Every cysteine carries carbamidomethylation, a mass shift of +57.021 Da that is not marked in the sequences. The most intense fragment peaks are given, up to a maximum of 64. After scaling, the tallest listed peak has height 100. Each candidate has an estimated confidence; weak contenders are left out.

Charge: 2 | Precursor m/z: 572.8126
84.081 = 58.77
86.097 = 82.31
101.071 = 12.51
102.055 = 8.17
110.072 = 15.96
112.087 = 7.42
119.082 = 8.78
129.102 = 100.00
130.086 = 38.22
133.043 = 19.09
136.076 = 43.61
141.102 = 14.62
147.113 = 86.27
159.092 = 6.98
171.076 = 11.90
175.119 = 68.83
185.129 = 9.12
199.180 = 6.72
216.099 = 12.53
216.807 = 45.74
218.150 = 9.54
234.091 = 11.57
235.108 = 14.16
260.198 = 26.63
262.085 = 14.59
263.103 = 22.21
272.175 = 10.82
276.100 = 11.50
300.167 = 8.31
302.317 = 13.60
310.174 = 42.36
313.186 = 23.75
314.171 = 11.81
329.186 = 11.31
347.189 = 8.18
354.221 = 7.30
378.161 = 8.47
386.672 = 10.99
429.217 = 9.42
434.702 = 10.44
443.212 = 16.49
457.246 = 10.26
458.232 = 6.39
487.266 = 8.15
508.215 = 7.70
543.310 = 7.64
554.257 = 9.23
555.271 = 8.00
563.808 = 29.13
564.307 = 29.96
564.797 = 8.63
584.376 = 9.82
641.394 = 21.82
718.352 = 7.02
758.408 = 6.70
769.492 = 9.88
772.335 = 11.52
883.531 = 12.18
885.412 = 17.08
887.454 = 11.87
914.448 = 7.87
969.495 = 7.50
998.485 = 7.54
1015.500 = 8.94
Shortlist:
#1 CTNKGPNLIK [confident]
Molecular formula: C48H85N15O15S | Precursor error: +3.2 ppm | Bonds covered: 7 of 9 | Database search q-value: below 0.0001 | Protein's organism: Giardia duodenalis
Annotated peaks:
84.081 = 58.77 [imm(K-NH3)]
86.097 = 82.31 [imm(L/I)]
101.071 = 12.51 [none]
102.055 = 8.17 [none]
110.072 = 15.96 [none]
112.087 = 7.42 [none]
119.082 = 8.78 [none]
129.102 = 100.00 [y1-H2O]
130.086 = 38.22 [y1-NH3]
133.043 = 19.09 [a1]
136.076 = 43.61 [none]
141.102 = 14.62 [none]
147.113 = 86.27 [y1]
159.092 = 6.98 [none]
171.076 = 11.90 [none]
175.119 = 68.83 [none]
185.129 = 9.12 [none]
199.180 = 6.72 [none]
216.099 = 12.53 [none]
216.807 = 45.74 [none]
218.150 = 9.54 [none]
234.091 = 11.57 [a2]
235.108 = 14.16 [none]
260.198 = 26.63 [y2]
262.085 = 14.59 [b2]
263.103 = 22.21 [none]
272.175 = 10.82 [none]
276.100 = 11.50 [none]
300.167 = 8.31 [int(NKG)]
302.317 = 13.60 [none]
310.174 = 42.36 [none]
313.186 = 23.75 [none]
314.171 = 11.81 [none]
329.186 = 11.31 [none]
347.189 = 8.18 [none]
354.221 = 7.30 [none]
378.161 = 8.47 [b7-NH3²⁺]
386.672 = 10.99 [b7²⁺]
429.217 = 9.42 [none]
434.702 = 10.44 [b8-NH3²⁺]
443.212 = 16.49 [b8²⁺]
457.246 = 10.26 [none]
458.232 = 6.39 [none]
487.266 = 8.15 [none]
508.215 = 7.70 [none]
543.310 = 7.64 [none]
554.257 = 9.23 [none]
555.271 = 8.00 [none]
563.808 = 29.13 [precursor-H2O²⁺]
564.307 = 29.96 [precursor-NH3²⁺]
564.797 = 8.63 [none]
584.376 = 9.82 [y5]
641.394 = 21.82 [y6]
718.352 = 7.02 [none]
758.408 = 6.70 [none]
769.492 = 9.88 [y7]
772.335 = 11.52 [b7]
883.531 = 12.18 [y8]
885.412 = 17.08 [b8]
887.454 = 11.87 [none]
914.448 = 7.87 [none]
969.495 = 7.50 [none]
998.485 = 7.54 [b9]
1015.500 = 8.94 [none]

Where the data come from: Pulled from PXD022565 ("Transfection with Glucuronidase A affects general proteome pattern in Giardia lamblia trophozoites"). The biological material was derived from Giardia duodenalis assemblage B. Experimental condition: strain: WBC6; material: trophozoites; genotype: wild type (untransfected); medium: modified TYI-S-33. Enzyme used for proteolysis: trypsin. Acquired on Q Exactive HF with HCD.